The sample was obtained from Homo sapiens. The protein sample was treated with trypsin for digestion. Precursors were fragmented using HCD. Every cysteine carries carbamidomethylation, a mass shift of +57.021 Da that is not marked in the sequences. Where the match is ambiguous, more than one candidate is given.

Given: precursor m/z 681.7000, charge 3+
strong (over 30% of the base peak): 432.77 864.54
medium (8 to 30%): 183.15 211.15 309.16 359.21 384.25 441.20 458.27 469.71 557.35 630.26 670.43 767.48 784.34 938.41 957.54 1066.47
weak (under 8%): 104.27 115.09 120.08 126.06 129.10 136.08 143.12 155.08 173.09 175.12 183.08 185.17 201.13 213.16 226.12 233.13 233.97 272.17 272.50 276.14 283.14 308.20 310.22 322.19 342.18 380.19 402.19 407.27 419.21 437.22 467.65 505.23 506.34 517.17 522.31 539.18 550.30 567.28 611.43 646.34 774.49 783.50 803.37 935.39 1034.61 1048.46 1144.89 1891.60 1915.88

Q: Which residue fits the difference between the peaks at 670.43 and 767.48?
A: The gap amounts to 97.05; the matching residue is proline (P) at residue mass 97.05.

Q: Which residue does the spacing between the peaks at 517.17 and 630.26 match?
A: Here the gap is 113.09, a match for leucine or isoleucine (L/I) with its residue mass of 113.08.

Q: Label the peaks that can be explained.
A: y1+ +R (175.12) | y3+ +PS (359.21) | y4+ +V (458.27) | y5+ +V (557.35) | y6+ +L (670.43) | y7+ +P (767.48) | y7++ (384.25) | y8+ +P (864.54) | y8++ (432.77) | b5+ (517.17) | b6+ +L (630.26) | b8+ +PG (784.34) | b10+ +PG (938.41) | b12+ +AG (1066.47) | y3-NH3+ (342.18) | b12-H2O+ (1048.46) | int PG (155.08) | int LP-CO (183.15) | int LV-CO (185.17) | int LP (211.15) | int LV (213.16) | int PGA (226.12) | int GPGA (283.14) | int IPP (308.20) | int PGPG (309.16) | int PLV (310.22) | int PGPGA (380.19) | int PPLV (407.27) | int PGPGAG (437.22) | int PPLVV (506.34)

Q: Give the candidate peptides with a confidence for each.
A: CPSGDLPGPGAGIPPLVVPSR [secure]

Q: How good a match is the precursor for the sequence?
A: The calculated value is m/z 681.6946, and the resulting error is +8.0 ppm.

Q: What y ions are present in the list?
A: y1, y3, y4, y5, y6, y7 and y8.

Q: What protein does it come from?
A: Disintegrin and metalloproteinase domain-containing protein 15 (ADAM15, Q13444), residues 830 to 850.